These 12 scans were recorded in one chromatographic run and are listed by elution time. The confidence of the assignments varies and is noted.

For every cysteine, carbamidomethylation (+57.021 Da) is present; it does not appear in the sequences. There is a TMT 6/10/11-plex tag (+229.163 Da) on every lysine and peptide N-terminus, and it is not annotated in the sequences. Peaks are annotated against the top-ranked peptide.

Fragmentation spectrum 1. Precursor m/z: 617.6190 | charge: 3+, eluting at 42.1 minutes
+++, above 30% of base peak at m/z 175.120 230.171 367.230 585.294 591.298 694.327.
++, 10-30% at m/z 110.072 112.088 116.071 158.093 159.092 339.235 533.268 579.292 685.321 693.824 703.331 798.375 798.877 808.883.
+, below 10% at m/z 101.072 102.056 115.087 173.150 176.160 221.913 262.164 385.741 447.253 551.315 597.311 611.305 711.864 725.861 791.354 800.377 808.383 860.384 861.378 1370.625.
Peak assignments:
m/z 175.120: y1
m/z 533.268: y4
m/z 791.354: y6
m/z 367.230: b1
m/z 551.315: b3
m/z 447.253: b5++
m/z 158.093: y1-NH3
m/z 860.384: y7-H3PO4
m/z 693.824: y11-H3PO4++
m/z 339.235: a1
m/z 101.072: imm. Q
m/z 102.056: imm. E
m/z 110.072: imm. H
m/z 112.088: imm. R-NH3
m/z 159.092: imm. W
m/z 230.171: intact tag
Possible peptides:
  HPSWRS[Phospho]EETQER (confident, 98%)

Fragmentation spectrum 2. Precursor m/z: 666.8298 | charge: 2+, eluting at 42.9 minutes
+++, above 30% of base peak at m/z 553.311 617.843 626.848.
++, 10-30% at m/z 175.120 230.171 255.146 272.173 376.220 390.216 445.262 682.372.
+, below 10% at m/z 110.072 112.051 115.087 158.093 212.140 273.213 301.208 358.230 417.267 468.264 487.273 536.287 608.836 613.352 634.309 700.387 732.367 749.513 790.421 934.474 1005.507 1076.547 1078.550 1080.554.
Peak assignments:
m/z 175.120: y1
m/z 272.173: y2
m/z 553.311: y5
m/z 301.208: b1
m/z 358.230: b2
m/z 445.262: b3
m/z 613.352: b5
m/z 158.093: y1-NH3
m/z 255.146: y2-NH3
m/z 536.287: y5-NH3
m/z 790.421: y8-H3PO4
m/z 934.474: y10-H3PO4
m/z 682.372: b6-H3PO4
m/z 273.213: a1
m/z 417.267: a3
m/z 617.843: precursor-H3PO4++
m/z 230.171: intact tag
Possible peptides:
  AGSPAS[Phospho]PPSPR (confident, 98%)

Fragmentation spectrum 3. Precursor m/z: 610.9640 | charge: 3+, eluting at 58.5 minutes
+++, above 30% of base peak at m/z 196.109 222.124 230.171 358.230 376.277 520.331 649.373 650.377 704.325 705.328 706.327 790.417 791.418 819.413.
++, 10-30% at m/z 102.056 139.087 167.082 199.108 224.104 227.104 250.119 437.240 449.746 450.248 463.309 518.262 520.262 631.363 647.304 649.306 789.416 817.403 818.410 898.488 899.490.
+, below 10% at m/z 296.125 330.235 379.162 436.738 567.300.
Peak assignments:
m/z 376.277: y1
m/z 463.309: y2
m/z 520.331: y3
m/z 649.373: y4
m/z 358.230: b1
m/z 518.262: b2
m/z 647.304: b3
m/z 704.325: b4
m/z 817.403: b5
m/z 631.363: y4-H2O
m/z 330.235: a1
m/z 789.416: a5
m/z 102.056: imm. E
m/z 230.171: intact tag
Possible peptides:
  QCEGITS[Phospho]PEGSK (likely, 75%)
  QCEGIT[Phospho]SPEGSK (unlikely, 25%)

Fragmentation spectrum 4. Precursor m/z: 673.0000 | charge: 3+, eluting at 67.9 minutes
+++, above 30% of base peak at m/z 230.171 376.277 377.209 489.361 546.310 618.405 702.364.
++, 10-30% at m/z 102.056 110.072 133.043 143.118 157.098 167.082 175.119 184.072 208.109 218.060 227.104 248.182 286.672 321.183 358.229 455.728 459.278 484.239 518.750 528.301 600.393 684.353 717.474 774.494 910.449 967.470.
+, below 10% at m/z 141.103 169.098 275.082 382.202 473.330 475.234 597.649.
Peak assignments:
m/z 376.277: y1
m/z 489.361: y2
m/z 618.405: y3
m/z 717.474: y4
m/z 774.494: y5
m/z 358.229: b1
m/z 459.278: b2
m/z 546.310: b3
m/z 600.393: y3-H2O
m/z 528.301: b3-H2O
m/z 702.364: b5-H3PO4
m/z 157.098: GV internal
m/z 218.060: GC internal
m/z 227.104: PE internal
m/z 275.082: GCG internal
m/z 102.056: imm. E
m/z 133.043: imm. C(cam)
m/z 230.171: intact tag
Possible peptides:
  QTSSS[Phospho]PEGCGVEIK (likely, 75%)
  QTSS[Phospho]SPEGCGVEIK (unlikely, 20%)

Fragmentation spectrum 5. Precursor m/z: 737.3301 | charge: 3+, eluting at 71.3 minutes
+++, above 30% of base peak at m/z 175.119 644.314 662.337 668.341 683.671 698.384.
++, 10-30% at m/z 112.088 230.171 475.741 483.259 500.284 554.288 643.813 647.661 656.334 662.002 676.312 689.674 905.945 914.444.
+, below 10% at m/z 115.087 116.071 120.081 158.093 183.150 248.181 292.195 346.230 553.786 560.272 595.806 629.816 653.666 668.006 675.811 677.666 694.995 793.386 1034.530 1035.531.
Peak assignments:
m/z 175.119: y1
m/z 500.284: y4
m/z 698.384: y6
m/z 158.093: y1-NH3
m/z 483.259: y4-NH3
m/z 914.444: y8-H3PO4
m/z 560.272: b3-CH4SO
m/z 112.088: imm. R-NH3
m/z 120.081: imm. F
m/z 230.171: intact tag
Possible peptides:
  M[Oxidation]SCFSRPSM[Oxidation]S[Phospho]PTPLDR (likely, 75%)
  M[Oxidation]S[Phospho]CFSRPSM[Oxidation]SPTPLDR (unlikely, 5%)

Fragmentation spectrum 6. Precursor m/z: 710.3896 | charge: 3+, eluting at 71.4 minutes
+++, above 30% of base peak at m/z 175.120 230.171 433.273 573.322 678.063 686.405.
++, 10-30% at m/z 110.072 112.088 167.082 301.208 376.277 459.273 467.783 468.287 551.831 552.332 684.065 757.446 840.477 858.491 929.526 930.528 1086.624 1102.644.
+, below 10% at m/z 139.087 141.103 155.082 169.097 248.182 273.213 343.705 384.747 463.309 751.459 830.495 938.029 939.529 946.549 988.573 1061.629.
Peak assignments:
m/z 175.120: y1
m/z 384.747: y6++
m/z 433.273: y7++
m/z 301.208: b1
m/z 573.322: b4
m/z 686.405: b5
m/z 757.446: b6
m/z 858.491: b7
m/z 929.526: b8
m/z 751.459: y6-NH3
m/z 467.783: y8-H3PO4++
m/z 1102.644: y10-H3PO4
m/z 551.831: y10-H3PO4++
m/z 840.477: b7-H2O
m/z 273.213: a1
m/z 830.495: a7
m/z 141.103: AP-CO internal
m/z 169.097: AP internal
m/z 112.088: imm. R-NH3
m/z 230.171: intact tag
Possible peptides:
  ASQGLATAPAS[Phospho]PPVLQRR (confident, 99%)

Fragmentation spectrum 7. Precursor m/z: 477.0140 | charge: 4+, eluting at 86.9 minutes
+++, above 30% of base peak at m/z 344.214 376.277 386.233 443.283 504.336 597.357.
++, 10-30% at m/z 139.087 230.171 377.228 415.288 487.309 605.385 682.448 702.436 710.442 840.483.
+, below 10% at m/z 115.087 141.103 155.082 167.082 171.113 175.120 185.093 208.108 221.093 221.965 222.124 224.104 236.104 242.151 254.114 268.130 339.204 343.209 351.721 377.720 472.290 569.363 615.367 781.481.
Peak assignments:
m/z 376.277: y1
m/z 504.336: y2
m/z 605.385: y3
m/z 702.436: y4
m/z 351.721: y4++
m/z 344.214: b1
m/z 443.283: b2
m/z 597.357: b4
m/z 710.442: b5
m/z 781.481: b6
m/z 487.309: y2-NH3
m/z 343.209: y4-NH3++
m/z 386.233: y5-H3PO4++
m/z 415.288: a2
m/z 569.363: a4
m/z 682.448: a5
m/z 155.082: PG internal
m/z 167.082: PS-H2O internal
m/z 171.113: GL internal
m/z 185.093: PS internal
m/z 242.151: GLA internal
m/z 339.204: PGLA internal
m/z 230.171: intact tag
Possible peptides:
  NVPGLAAPSS[Phospho]PTQK (probable, 90%)
  NVPGLAAPS[Phospho]SPTQK (unlikely, 10%)

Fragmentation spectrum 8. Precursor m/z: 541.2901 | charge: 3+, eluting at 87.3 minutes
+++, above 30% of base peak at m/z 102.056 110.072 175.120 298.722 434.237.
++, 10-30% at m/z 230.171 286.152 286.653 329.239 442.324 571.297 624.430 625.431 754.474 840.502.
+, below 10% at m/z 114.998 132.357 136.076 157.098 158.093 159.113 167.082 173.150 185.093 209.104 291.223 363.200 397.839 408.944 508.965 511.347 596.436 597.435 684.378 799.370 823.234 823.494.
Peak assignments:
m/z 175.120: y1
m/z 363.200: y3
m/z 434.237: y4
m/z 571.297: y5
m/z 286.152: y5++
m/z 684.378: y6
m/z 329.239: b1
m/z 442.324: b2
m/z 158.093: y1-NH3
m/z 511.347: b3-H3PO4
m/z 624.430: b4-H3PO4
m/z 840.502: b6-H3PO4
m/z 209.104: HA internal
m/z 102.056: imm. E
m/z 110.072: imm. H
m/z 230.171: intact tag
Possible peptides:
  VLS[Phospho]LESLHASTR (probable, 85%)
  VLSLES[Phospho]LHASTR (unlikely, 10%)

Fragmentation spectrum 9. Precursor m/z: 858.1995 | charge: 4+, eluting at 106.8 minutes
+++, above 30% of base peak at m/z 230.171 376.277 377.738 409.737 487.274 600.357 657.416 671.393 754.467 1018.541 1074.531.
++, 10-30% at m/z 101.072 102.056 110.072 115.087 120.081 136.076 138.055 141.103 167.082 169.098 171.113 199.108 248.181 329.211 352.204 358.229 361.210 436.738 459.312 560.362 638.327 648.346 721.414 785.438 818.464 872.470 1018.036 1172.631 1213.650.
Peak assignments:
m/z 376.277: y1
m/z 721.414: y4
m/z 361.210: y4++
m/z 818.464: y5
m/z 409.737: y5++
m/z 358.229: b1
m/z 487.274: b2
m/z 600.357: b3
m/z 671.393: b4
m/z 785.438: b5
m/z 872.470: b6
m/z 1074.531: b8
m/z 459.312: y2-CH4SO
m/z 560.362: y3-CH4SO
m/z 657.416: y4-CH4SO
m/z 329.211: y4-CH4SO++
m/z 352.204: y4-H2O++
m/z 754.467: y5-CH4SO
m/z 377.738: y5-CH4SO++
m/z 436.738: y6-NH3++
m/z 1018.036: b17-H3PO4++
m/z 141.103: AP-CO internal
m/z 169.098: AP internal
m/z 171.113: PT-CO internal
m/z 199.108: PT internal
m/z 101.072: imm. Q
m/z 102.056: imm. E
m/z 230.171: intact tag
Possible peptides:
  QELANSSDVTLPDRPLS[Phospho]PPLTAPPTM[Oxidation]K (likely, 65%)
  QELANSSDVT[Phospho]LPDRPLSPPLTAPPTM[Oxidation]K (unlikely, 20%)

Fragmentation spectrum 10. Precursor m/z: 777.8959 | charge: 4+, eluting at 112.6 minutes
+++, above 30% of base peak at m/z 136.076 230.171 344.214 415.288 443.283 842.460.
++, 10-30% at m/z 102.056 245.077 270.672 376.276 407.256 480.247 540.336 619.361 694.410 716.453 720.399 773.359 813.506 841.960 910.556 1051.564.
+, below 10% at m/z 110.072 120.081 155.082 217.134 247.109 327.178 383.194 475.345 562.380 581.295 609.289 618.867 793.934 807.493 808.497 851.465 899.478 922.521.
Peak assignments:
m/z 376.276: y1
m/z 475.345: y2
m/z 562.380: y3
m/z 716.453: y5
m/z 813.506: y6
m/z 407.256: y6++
m/z 910.556: y7
m/z 344.214: b1
m/z 443.283: b2
m/z 540.336: b3
m/z 694.410: b5
m/z 807.493: b6
m/z 922.521: b7
m/z 1051.564: b8
m/z 618.867: y10-H3PO4++
m/z 841.960: y14-H3PO4++
m/z 415.288: a2
m/z 155.082: PG internal
m/z 245.077: DE internal
m/z 383.194: PGLD internal
m/z 480.247: PPGLD internal
m/z 609.289: PPGLDE internal
m/z 102.056: imm. E
m/z 120.081: imm. F
m/z 136.076: imm. Y
m/z 230.171: intact tag
Possible peptides:
  NVPPGLDEYNPFSDSRT[Phospho]PPPGSVK (likely, 70%)
  NVPPGLDEYNPFSDS[Phospho]RTPPPGSVK (unlikely, 20%)

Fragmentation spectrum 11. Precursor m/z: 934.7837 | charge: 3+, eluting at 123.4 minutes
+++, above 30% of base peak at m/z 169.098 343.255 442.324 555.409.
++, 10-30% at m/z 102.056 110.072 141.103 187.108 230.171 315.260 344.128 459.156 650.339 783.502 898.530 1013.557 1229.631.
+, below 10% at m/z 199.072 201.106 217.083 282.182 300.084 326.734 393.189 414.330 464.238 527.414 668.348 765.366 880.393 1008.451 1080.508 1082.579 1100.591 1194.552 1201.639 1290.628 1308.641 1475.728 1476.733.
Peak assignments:
m/z 187.108: y2
m/z 343.255: b1
m/z 442.324: b2
m/z 555.409: b3
m/z 783.502: b5
m/z 898.530: b6
m/z 1013.557: b7
m/z 1100.591: b8
m/z 1229.631: b9
m/z 169.098: y2-H2O
m/z 393.189: y4-H3PO4
m/z 650.339: y6-H3PO4
m/z 765.366: y7-H3PO4
m/z 880.393: y8-H3PO4
m/z 1080.508: y10-H3PO4
m/z 1194.552: y11-H3PO4
m/z 1475.728: y14-H3PO4
m/z 1082.579: b8-H2O
m/z 315.260: a1
m/z 414.330: a2
m/z 527.414: a3
m/z 1201.639: a9
m/z 199.072: SE-H2O internal
m/z 217.083: SE internal
m/z 282.182: PAL internal
m/z 344.128: PMD internal
m/z 459.156: PMDD internal
m/z 102.056: imm. E
m/z 110.072: imm. H
m/z 230.171: intact tag
m/z 1476.733: y14-H3PO4 13C
Possible peptides:
  LVLPMDDSEPALNSLDDTRHS[Phospho]PA (probable, 95%)
  LVLPMDDSEPALNSLDDT[Phospho]RHSPA (unlikely, 5%)

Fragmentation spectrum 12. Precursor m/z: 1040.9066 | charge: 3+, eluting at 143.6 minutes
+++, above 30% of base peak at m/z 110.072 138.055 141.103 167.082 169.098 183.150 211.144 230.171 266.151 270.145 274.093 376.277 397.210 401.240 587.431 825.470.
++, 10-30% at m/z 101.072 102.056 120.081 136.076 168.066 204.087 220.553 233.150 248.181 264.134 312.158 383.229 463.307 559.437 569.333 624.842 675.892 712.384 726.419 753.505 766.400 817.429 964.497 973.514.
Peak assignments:
m/z 233.150: y2
m/z 401.240: y4
m/z 569.333: y6
m/z 587.431: b1
m/z 624.842: b7++
m/z 973.514: b14++
m/z 383.229: y4-H2O
m/z 753.505: b3-H3PO4
m/z 675.892: b9-H3PO4++
m/z 726.419: b10-H3PO4++
m/z 766.400: b10-H2O++
m/z 964.497: b14-H2O++
m/z 559.437: a1
m/z 266.151: PAP internal
m/z 270.145: TPA internal
m/z 397.210: PALD internal
m/z 101.072: imm. Q
m/z 102.056: imm. E
m/z 230.171: intact tag
Possible peptides:
  KPS[Phospho]PTQAAETPALDLPLPSVPAPATL (likely, 70%)
  KPSPTQAAET[Phospho]PALDLPLPSVPAPATL (unlikely, 10%)
  KPSPT[Phospho]QAAETPALDLPLPSVPAPATL (unlikely, 5%)

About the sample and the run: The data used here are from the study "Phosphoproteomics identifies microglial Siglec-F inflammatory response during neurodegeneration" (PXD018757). Sample origin: Mus musculus. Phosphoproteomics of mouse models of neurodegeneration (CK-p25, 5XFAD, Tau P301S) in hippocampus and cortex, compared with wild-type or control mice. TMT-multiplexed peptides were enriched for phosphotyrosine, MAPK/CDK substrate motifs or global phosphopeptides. The protease here was trypsin. Tandem mass spectra were obtained by HCD.